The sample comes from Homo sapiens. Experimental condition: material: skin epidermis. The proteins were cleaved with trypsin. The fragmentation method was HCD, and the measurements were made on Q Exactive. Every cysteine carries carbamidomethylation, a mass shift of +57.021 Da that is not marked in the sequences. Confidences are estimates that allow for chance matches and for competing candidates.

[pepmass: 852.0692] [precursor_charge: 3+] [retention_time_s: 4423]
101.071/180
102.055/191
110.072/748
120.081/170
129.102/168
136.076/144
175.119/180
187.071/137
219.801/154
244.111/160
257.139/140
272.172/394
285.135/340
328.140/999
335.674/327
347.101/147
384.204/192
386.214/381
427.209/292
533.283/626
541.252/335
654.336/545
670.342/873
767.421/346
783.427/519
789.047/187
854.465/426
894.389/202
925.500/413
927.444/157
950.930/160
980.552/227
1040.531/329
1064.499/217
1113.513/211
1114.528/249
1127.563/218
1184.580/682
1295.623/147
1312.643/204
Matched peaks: 175.119 = y1 | 272.172 = y2 | 386.214 = y3 | 533.283 = y4 | 670.342 = y5 | 335.674 = y5^2 | 783.427 = y6 | 854.465 = y7 | 925.500 = y8 | 1040.531 = y9 | 1127.563 = y10 | 1184.580 = y11 | 1312.643 = y12 | 894.389 = y16^2 | 950.930 = y17^2 | 1064.499 = y19^2 | 328.140 = b2 | 427.209 = b3 | 541.252 = b4 | 654.336 = b5 | 767.421 = b6 | 927.444 = b7 | 1113.513 = b9 | 1295.623 = y12-17 | 187.071 = internal GE | 257.139 = internal HF-28 | 285.135 = internal HF | 347.101 = internal CGE | 101.071 = Imm-Q | 102.055 = Imm-E | 110.072 = Imm-H | 120.081 = Imm-F
Proposed peptides:
#1 (+43.01)-FHVNLLCGEEQGSDAALHFNPR [probable, 85%]
#2 other [unlikely, 15%]
Mods: carbamylation on the N-terminus
Calculated monoisotopic mass: 2553.1819 Da
Precursor mass error: +1.5 ppm
Intensity explained: 88%
Bond coverage: 19 of 21
Taxon: Homo sapiens
Measured neutral mass: 2553.186 Da